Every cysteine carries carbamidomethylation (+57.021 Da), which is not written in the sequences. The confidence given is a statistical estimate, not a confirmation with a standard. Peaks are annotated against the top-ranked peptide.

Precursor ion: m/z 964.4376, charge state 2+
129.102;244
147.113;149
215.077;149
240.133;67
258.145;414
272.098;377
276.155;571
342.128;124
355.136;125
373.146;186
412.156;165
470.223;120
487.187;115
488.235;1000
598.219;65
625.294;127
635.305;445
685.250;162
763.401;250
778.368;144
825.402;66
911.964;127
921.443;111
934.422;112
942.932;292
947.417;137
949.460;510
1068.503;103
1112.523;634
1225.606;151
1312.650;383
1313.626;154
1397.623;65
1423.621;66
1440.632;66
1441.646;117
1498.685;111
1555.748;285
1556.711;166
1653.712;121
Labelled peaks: 147.113 is y1, 276.155 is y2, 488.235 is y4, 635.305 is y5, 763.401 is y6, 949.460 is y8, 1112.523 is y9, 1225.606 is y10, 1312.650 is y11, 778.368 is y14(2+), 215.077 is b2, 272.098 is b3, 373.146 is b4, 487.187 is b6, 1440.632 is b14, 129.102 is y1-H2O, 258.145 is y2-H2O, 470.223 is y4-H2O, 355.136 is b4-H2O, 412.156 is b5-H2O, 598.219 is b7-H2O, 685.250 is b8-H2O, 1423.621 is b14-NH3, 342.128 is internal PDE
Candidates:
- [Carbamyl]-GNGTGGESIYGEKFPDEK [85%]
Observed mass: 1926.861 Da

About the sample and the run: Digestion protease: trypsin. Mass spectrometer: Q Exactive.